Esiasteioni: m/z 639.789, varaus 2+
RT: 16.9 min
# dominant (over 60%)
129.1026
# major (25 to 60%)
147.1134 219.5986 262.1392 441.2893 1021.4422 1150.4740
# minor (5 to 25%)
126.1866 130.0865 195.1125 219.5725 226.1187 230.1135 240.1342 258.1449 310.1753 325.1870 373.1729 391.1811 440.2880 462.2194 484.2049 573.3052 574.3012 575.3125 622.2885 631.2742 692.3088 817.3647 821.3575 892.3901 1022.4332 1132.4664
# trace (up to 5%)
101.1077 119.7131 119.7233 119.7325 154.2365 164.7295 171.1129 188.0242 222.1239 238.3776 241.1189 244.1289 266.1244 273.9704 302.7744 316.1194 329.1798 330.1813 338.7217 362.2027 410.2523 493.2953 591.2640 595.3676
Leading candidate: KEEAETEAEDK
Probability correct: 0.99
Also possible: none close
Modified residues: none
Chemical formula: C51H83N13O25
Calculated mass: 1277.5623 Da
Bond coverage: 10 of 10
Protein's organism: Drosophila melanogaster
Measured neutral mass: 1277.563 Da
Peak assignments:
y1 +K 147.1134
y2 +D 262.1392
y3 +E 391.1811
y4 +A 462.2194
y5 +E 591.2640
y6 +T 692.3088
y7 +E 821.3575
y8 +A 892.3901
y9 +E 1021.4422
y10 +E 1150.4740
b2 +KE 258.1449
b7 817.3647
b10 +AED 1132.4664
y1-H2O 129.1026
y1-NH3 130.0865
y2-H2O 244.1289
y3-H2O 373.1729
b2-H2O 240.1342
b2-NH3 241.1189
a1 101.1077
prec-NH3 2+ 631.2742

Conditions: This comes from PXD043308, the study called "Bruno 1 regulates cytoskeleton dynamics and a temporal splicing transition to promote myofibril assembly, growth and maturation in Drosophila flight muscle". Sample from Drosophila melanogaster. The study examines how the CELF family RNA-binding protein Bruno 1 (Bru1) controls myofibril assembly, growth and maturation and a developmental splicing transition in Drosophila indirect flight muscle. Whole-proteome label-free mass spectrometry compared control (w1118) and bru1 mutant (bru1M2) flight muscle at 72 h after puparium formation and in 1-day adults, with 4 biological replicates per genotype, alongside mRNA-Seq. Conditions of this sample: material: flight muscle. Protein cleavage by trypsin. Instrument: Q Exactive HF, HCD.